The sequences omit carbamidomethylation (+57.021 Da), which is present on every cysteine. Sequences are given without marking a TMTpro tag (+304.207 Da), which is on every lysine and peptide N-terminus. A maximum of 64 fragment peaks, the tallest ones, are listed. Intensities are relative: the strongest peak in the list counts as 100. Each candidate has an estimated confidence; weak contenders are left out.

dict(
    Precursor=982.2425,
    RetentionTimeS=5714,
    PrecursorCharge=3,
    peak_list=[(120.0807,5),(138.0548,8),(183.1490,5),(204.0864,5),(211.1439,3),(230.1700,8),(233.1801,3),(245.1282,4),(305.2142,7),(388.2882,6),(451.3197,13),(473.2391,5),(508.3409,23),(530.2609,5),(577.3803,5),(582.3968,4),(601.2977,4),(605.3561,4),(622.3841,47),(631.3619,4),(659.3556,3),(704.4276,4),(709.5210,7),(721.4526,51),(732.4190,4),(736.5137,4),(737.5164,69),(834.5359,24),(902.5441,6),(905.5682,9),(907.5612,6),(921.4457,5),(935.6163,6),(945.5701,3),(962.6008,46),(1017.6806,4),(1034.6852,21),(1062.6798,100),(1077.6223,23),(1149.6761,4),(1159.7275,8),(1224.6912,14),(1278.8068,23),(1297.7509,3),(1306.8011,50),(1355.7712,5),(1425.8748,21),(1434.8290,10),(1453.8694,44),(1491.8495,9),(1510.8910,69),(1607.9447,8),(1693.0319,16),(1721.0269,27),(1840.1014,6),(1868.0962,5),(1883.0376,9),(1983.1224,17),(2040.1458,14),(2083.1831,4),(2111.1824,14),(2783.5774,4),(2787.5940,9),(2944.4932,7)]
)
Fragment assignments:
451.3197 y(1) +K
508.3409 y(2) +G
622.3841 y(3) +N
721.4526 y(4) +V
834.5359 y(5) +I
905.5682 y(6) +A
962.6008 y(7) +G
1077.6223 y(8) +D
1224.6912 y(9) +F
1434.8290 y(11) +PL
1491.8495 y(12) +G
1883.0376 y(15) +PFF
737.5164 b(1) +K
1062.6798 b(4) +PEV
1159.7275 b(5) +P
1306.8011 b(6) +F
1453.8694 b(7) +F
1510.8910 b(8) +G
1607.9447 b(9) +P
1721.0269 b(10) +L
1868.0962 b(11) +F
1983.1224 b(12) +D
2040.1458 b(13) +G
2111.1824 b(14) +A
605.3561 y(3)-NH3
704.4276 y(4)-NH3
945.5701 y(7)-NH3
709.5210 a(1)
935.6163 a(3)
1034.6852 a(4)
1278.8068 a(6)
1425.8748 a(7)
1693.0319 a(10)
1840.1014 a(11)
2083.1831 a(14)
183.1490 internal PL-CO
211.1439 internal PL
245.1282 internal PF
473.2391 internal EVPF
530.2609 internal PLFDG
601.2977 internal PLFDGA
659.3556 internal PFFGPL
120.0807 F immonium
305.2142 intact tag
Putative peptide: KPEVPFFGPLFDGAIVNGK (confidence 99%)
Formula: C122[13C]21H221N25[15N]6O34; Bond coverage: 16 of 18; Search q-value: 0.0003; Protein: Ral GTPase-activating protein subunit alpha-1 (Ralgapa1, O55007); Residues: 1947-1965; Precursor neutral mass: 2943.706 Da

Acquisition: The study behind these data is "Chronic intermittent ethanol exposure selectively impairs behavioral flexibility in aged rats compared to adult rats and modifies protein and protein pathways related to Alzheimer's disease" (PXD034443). The sample originates from Rattus norvegicus. Sample details: material: hippocampus; time: young adult (8 weeks old at start); tmt mix: ethanol gavage and water gavage rats; fraction: 19. The digest was prepared with trypsin. Run on Q Exactive HF.